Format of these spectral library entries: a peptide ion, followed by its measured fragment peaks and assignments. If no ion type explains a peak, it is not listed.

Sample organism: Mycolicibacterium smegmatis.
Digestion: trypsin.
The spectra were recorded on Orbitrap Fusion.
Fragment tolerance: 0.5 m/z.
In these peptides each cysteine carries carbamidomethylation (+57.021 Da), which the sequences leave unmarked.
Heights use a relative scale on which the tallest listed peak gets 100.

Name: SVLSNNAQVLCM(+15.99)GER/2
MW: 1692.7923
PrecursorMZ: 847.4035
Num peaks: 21
158.06 22 y1-NH3
159.08 100 a2
175.08 39 y1
187.09 40 b2
300.15 35 b3
304.12 21 y2
361.37 45 y3
387.21 32 b4
508.19 30 y4
598.24 22 b6-NH3
668.29 100 y5
669.25 38 y5 isotope
781.35 76 y6
803.79 23 y14++
838.63 36 prec-H2O++
880.62 31 y7
1008.55 63 y8
1009.42 27 y8 isotope
1079.57 35 y9
1193.44 21 y10
1307.52 22 y11
Reliability: 0.99

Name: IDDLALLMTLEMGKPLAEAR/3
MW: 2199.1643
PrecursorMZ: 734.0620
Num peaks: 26
157.08 23 y1-H2O
175.19 29 y1
201.20 39 a2
229.17 42 b2
246.21 33 y2
344.19 100 b3
429.30 13 a4 or y4-NH3
457.22 14 b4
528.31 28 b5
641.45 23 b6
656.34 89 y6
657.18 22 y6 isotope
658.49 40 y12++
724.03 53 y13++
780.45 35 y14++
784.56 16 y7
836.89 21 y15++
841.45 45 y8
842.50 27 y8 isotope
872.52 26 y16++
972.59 57 y9
973.40 15 y9 isotope
1101.69 53 y10
1102.62 20 y10 isotope
1214.71 22 y11
1315.65 30 y12
Reliability: 0.99